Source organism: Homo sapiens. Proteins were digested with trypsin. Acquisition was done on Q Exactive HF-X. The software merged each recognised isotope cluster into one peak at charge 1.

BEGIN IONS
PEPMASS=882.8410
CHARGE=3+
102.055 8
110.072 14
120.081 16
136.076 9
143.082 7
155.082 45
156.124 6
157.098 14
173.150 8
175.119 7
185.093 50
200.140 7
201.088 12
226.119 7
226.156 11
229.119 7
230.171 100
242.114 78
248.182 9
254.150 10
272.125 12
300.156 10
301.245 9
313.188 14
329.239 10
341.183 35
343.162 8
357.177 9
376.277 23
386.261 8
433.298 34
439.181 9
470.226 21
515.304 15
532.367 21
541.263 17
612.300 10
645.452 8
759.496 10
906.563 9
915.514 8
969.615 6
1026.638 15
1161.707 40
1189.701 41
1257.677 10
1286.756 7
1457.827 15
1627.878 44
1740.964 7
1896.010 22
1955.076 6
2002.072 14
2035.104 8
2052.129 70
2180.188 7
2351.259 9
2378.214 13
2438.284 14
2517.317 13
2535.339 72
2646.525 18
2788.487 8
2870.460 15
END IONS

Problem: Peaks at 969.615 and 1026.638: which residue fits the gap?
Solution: The difference is 57.023, which corresponds to glycine (G), residue mass 57.021.

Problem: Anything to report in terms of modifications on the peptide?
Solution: Yes (a TMT 6/10/11-plex tag on the N-terminus, a TMT 6/10/11-plex tag on K5 and a TMT 6/10/11-plex tag on K18).

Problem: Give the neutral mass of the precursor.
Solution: 2645.501 Da, obtained as 3 × (m/z − 1.00728).

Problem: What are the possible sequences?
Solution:
* (+229.16)-VGEPK(+229.16)GYPPEDIFNLVGK(+229.16) [secure]

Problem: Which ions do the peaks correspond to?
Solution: 102.055 Imm-E | 120.081 Imm-F | 136.076 Imm-Y | 230.171 tag ion | 301.245 a1 | 329.239 b1 | 376.277 y1 | 386.261 b2 | 433.298 y2 | 439.181 internal PPED | 515.304 b3 | 532.367 y3 | 645.452 y4 | 759.496 y5 | 906.563 y6 | 969.615 b5 | 1026.638 b6 | 1161.707 a7 | 1189.701 b7 | 1286.756 b8 | 1457.827 y11 | 1627.878 b11 | 1740.964 b12 | 2002.072 b14 | 2646.525 p